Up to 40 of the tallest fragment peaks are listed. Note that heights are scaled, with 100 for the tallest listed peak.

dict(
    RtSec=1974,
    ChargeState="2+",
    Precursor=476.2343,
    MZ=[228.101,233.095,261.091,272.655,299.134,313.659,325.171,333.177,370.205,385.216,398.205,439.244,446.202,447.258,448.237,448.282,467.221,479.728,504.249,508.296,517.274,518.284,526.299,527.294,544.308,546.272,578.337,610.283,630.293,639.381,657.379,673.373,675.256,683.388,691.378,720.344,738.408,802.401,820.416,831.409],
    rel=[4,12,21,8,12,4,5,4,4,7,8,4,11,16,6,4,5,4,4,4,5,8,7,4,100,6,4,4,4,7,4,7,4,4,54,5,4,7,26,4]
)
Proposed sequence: MEFPSNVK
ID confidence: high
Not ruled out: none
Modifications: none | Theoretical neutral mass: 950.4532 Da | Precursor error: +0.9 ppm | Intensity explained: 71% | Backbone bonds with an ion: 4 of 7 | Organism: Phocaeicola dorei
Marked peaks:
233.095: a2
261.091: b2
272.655: y5 2+
299.134: PSN internal
398.205: PSNV internal
446.202: FPSN internal
447.258: y4
467.221: prec-H2O 2+
526.299: y5-H2O
544.308: y5
673.373: y6-H2O
691.378: y6
802.401: y7-H2O
820.416: y7

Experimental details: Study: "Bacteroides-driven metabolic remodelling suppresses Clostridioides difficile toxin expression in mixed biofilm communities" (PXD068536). Sample: Phocaeicola dorei CL02T00C15. Experimental condition: strain: CL02T00C15; medium: SAB+ broth. The digest was prepared with trypsin. Instrument | timsTOF Pro.